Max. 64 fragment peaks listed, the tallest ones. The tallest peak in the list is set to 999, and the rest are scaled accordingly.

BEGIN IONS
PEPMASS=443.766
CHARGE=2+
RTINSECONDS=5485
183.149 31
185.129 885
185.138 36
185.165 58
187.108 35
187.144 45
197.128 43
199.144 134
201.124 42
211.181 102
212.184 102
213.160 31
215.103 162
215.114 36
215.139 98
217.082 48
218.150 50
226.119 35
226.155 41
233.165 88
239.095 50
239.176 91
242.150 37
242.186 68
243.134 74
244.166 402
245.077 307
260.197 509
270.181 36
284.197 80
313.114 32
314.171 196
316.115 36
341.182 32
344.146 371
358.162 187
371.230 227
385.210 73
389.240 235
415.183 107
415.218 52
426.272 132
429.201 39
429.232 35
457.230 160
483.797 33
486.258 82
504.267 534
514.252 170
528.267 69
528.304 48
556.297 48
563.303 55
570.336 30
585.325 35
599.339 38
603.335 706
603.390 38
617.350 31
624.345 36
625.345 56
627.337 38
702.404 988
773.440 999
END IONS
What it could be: {"IAVVDELK": 0.99}
Modifications: none
Share of listed intensity explained: 75%
Bond coverage: 6 of 7
Source protein: Glucokinase, putative (CT2007, Q8KAZ1)
Position in protein: 17-24
Assigned peaks:
185.129 b2
187.108 int. VD-CO
199.144 int. VV
215.103 int. VD
215.139 int. EL-CO
217.082 int. DE-CO
242.186 y2-H2O
243.134 int. EL
245.077 int. DE
260.197 y2
270.181 int. AVV
284.197 b3
314.171 int. VVD
344.146 int. VDE
358.162 int. DEL
371.230 y3-H2O
385.210 int. AVVD
389.240 y3
457.230 int. VDEL
486.258 y4-H2O
504.267 y4
585.325 y5-H2O
599.339 a6
603.335 y5
627.337 b6
702.404 y6
773.440 y7

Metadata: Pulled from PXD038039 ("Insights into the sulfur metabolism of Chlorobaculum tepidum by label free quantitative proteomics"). Origin (species): Chlorobaculum tepidum TLS. Digestion: trypsin. Fragmentation method: HCD.